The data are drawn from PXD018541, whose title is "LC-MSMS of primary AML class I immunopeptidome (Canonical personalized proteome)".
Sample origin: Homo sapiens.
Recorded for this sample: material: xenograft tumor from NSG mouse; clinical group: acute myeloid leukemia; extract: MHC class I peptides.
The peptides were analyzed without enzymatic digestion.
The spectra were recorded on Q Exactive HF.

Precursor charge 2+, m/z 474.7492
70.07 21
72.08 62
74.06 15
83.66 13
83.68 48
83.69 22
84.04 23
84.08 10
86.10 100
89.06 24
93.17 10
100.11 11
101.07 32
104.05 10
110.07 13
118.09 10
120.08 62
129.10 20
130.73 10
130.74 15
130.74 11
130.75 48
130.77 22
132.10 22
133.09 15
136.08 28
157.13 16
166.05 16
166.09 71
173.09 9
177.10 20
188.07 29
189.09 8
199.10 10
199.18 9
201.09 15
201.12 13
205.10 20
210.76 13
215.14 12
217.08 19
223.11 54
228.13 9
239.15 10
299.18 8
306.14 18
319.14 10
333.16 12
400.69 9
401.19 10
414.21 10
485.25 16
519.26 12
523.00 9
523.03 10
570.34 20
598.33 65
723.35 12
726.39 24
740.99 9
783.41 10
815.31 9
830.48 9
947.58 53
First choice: AARDALQGF
Confidence: very high
Alternative assignments: none
Modified residues: none | Elemental formula: C41H65N13O13 | Calculated mass: 947.4825 Da | Precursor error: +1.4 ppm | Intensity explained: 39% | Backbone bonds with an ion: 6 of 8 | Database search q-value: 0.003 | Residues the ladder does not order: A1-R3
Interpreted peaks:
immonium L/I 86.10
y1 166.09
b6 598.33
immonium F 120.08
y2 223.11
immonium Q 101.07
b7 726.39
immonium Q-NH3 84.04
a6 570.34
y2-H2O 205.10
b5 485.25
y3-H2O 333.16
b4 414.21
b8 783.41
b4-NH3^2 199.10
b3 299.18